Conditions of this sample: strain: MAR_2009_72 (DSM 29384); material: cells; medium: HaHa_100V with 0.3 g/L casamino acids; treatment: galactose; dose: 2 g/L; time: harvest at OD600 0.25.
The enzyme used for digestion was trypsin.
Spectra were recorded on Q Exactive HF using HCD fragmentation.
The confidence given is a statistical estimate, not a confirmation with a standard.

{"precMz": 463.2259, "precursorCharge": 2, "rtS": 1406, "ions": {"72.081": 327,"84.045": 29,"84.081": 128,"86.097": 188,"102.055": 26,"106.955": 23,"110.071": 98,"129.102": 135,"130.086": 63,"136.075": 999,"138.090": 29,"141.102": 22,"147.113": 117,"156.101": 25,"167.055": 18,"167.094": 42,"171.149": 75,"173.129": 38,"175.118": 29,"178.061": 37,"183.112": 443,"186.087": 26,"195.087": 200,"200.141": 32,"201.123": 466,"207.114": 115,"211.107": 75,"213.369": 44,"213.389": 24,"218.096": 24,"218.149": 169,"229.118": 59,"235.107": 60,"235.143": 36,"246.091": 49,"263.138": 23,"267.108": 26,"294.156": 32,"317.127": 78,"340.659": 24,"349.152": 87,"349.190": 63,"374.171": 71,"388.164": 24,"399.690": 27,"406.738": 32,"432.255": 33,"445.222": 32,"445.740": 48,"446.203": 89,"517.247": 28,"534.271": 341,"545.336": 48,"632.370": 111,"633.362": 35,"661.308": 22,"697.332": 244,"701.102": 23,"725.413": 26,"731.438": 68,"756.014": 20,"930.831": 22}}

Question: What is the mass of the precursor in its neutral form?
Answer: Neutral mass = 2 × (m/z − 1.00728) = 924.437 Da.

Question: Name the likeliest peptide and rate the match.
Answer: EVYANMAK
Estimated confidence: confident

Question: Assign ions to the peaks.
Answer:
72.081  immonium V
84.045  immonium E-H2O
84.081  immonium K-NH3
102.055  a1+
129.102  y1-H2O+
130.086  y1-NH3+
136.075  immonium Y
147.113  y1+
186.087  internal-AN
200.141  y2-H2O+
201.123  a2+
207.114  internal-YA-CO
211.107  b2-H2O+
218.096  internal-NM-CO
218.149  y2+
229.118  b2+
235.107  internal-YA
235.143  internal-VY-CO
246.091  internal-NM
263.138  internal-VY
317.127  internal-ANM
340.659  y6-NH3++
349.152  internal-YAN
349.190  y3+
374.171  b3-H2O+
388.164  internal-ANMA
445.222  y4-H2O+
446.203  y4-NH3+
517.247  y5-NH3+
534.271  y5+
697.332  y6+

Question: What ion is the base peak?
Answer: The ion immonium Y gives the peak at m/z 136.075; it corresponds to the immonium ion of tyrosine.

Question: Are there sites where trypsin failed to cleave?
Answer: Count: 0.

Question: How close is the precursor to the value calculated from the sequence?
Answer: Against the calculated m/z of 463.2260, the error is -0.3 ppm.